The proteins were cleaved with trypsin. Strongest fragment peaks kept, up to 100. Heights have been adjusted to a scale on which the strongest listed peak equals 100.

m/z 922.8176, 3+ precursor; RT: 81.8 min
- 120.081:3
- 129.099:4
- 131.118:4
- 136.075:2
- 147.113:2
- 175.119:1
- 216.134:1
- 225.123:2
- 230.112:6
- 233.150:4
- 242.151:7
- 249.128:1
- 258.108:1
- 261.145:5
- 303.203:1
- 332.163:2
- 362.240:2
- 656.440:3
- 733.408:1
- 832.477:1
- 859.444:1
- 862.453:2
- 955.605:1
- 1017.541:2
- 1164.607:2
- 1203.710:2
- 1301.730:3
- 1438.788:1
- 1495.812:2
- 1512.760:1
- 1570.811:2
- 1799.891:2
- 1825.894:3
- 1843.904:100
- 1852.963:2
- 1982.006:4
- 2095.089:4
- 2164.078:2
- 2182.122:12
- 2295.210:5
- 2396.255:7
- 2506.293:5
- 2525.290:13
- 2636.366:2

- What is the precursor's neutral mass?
  First m/z − 1.00728, then × 3: 2765.431 Da.

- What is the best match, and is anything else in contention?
  #1 LQETLSLEEVEGHLNEIVEEISKK, probability 0.99

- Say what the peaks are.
  147.113 (y1); 225.123 (b2-17); 242.151 (b2); 362.240 (y3); 733.408 (y6); 832.477 (y7); 1301.730 (y11); 1438.788 (y12); 1495.812 (y13); 1852.963 (y16); 1982.006 (y17); 2095.089 (y18); 2182.122 (y19); 2295.210 (y20); 2396.255 (y21); 2525.290 (y22)

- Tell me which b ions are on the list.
  b2.